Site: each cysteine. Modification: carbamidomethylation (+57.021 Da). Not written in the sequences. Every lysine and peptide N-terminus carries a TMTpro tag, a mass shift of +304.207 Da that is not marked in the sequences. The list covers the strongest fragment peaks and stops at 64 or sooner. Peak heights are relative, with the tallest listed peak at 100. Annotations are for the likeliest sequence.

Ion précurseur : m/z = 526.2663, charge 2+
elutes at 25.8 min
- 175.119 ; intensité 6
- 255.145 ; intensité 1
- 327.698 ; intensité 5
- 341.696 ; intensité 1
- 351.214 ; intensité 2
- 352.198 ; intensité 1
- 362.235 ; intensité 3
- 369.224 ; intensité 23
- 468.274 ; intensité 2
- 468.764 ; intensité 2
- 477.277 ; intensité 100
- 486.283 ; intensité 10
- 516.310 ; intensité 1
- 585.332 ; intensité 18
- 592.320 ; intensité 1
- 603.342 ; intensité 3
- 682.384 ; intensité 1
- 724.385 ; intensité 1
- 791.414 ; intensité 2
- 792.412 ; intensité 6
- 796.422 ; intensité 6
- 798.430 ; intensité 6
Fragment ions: 175.119 -> y1 | 369.224 -> y3 | 362.235 -> b1 | 516.310 -> b3 | 255.145 -> y2-NH3 | 351.214 -> y3-H2O | 352.198 -> y3-NH3 | 592.320 -> y6-H3PO4 | 585.332 -> b4-H3PO4 | 682.384 -> b5-H3PO4 | 477.277 -> p-H3PO4^2
Leading candidate: GPGS[Phospho]PPR, probability 99%
Mods: phosphorylation on S4; Chemical formula: C36[13C]7H72N11[15N]2O15P; Error: -0.3 ppm; Explained intensity: 78%; Bonds covered: 4 of 6; Residues the ladder does not order: P2-G3

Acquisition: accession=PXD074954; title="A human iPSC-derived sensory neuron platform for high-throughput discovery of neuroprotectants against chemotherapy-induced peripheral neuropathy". This one is from Homo sapiens. The sample: run type: fraction series; extract: Fe-NTA phosphopeptide enrichment; fraction: 9. Digestion protease: trypsin. Mass spectrometer Orbitrap Ascend, fragmentation HCD.